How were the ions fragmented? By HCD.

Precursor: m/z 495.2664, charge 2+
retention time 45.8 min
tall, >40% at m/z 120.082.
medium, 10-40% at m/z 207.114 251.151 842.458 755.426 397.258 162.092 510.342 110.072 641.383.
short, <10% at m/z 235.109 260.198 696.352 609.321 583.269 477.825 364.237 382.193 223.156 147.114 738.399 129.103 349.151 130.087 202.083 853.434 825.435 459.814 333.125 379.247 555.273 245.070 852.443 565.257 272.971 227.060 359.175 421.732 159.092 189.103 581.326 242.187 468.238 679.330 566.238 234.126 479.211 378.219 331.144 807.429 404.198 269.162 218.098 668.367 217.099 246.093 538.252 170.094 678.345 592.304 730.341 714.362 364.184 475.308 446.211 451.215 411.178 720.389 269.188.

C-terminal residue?
It is lysine (K).

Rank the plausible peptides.
FSNMLHLK
How sure: 99%

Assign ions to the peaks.
110.072 -> immonium H, 120.082 -> immonium F, 129.103 -> y1-H2O, 130.087 -> y1-NH3, 147.114 -> y1, 202.083 -> int(SN), 207.114 -> a2, 217.099 -> b2-H2O, 218.098 -> int(NM-CO), 223.156 -> int(LH-CO), 235.109 -> b2, 242.187 -> y2-H2O, 246.093 -> int(NM), 251.151 -> int(LH), 260.198 -> y2, 331.144 -> b3-H2O, 333.125 -> int(SNM), 349.151 -> b3, 359.175 -> int(NML), 364.237 -> int(LHL), 378.219 -> y6^2+, 379.247 -> y3-H2O, 382.193 -> int(MLH), 397.258 -> y3, 421.732 -> y7^2+, 446.211 -> int(SNML), 510.342 -> y4, 641.383 -> y5, 730.341 -> b6, 738.399 -> y6-NH3, 755.426 -> y6, 825.435 -> y7-NH3, 842.458 -> y7

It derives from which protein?
Leucine-rich repeat neuronal protein 3 (LRRN3, Q9H3W5), residues 280 to 287.

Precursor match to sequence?
That is an error of +1.8 ppm, since the calculated m/z is 495.2655.

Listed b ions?
b2, b3 and b6.

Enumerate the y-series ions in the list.
y1, y2, y3, y4, y5, y6 and y7.